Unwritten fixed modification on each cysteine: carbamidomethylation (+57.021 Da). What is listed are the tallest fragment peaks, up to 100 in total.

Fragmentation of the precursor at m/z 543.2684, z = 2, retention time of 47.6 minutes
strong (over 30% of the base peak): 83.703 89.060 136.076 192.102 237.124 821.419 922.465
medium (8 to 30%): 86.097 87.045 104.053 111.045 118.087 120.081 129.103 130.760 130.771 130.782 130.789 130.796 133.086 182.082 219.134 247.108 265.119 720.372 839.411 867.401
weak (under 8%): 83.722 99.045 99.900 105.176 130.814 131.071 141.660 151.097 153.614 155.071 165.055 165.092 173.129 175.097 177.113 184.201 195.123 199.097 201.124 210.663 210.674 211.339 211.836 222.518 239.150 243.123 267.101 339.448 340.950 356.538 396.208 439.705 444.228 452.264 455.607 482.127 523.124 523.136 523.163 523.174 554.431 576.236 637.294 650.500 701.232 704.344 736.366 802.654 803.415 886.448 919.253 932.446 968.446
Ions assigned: y_1+ (118.087), y_2+ (219.134), y_6+ (720.372), y_7+ (821.419), y_8+ (922.465), b_2+ (265.119), b_5+ (637.294), b_6+ (736.366), b_7+ (867.401), b_8+ (968.446), y_2-H2O+ (201.124), y_7-H2O+ (803.415), b_2-H2O+ (247.108), a_2+ (237.124), a_7+ (839.411), imm. M (104.053), imm. Y (136.076)
Matches:
  YTTDRVMTV (very high, 99%)
Modified residues: none; Monoisotopic mass: 1084.5223 Da; Mass error: -0.0 ppm; Intensity explained: 46%; Cleavages seen: 7 of 8; Order not fixed by the main ion series: D4-R5

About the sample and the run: The analysed material came from Homo sapiens. Sample details: strain: Fibro-iPSC; material: cells; treatment: interferon gamma; dose: 40 ng/mL; time: 72 hours; extract: MHC class I immunoprecipitation (W6/32). Protease treatment was omitted before the peptides were measured. Spectra were acquired on Q Exactive HF.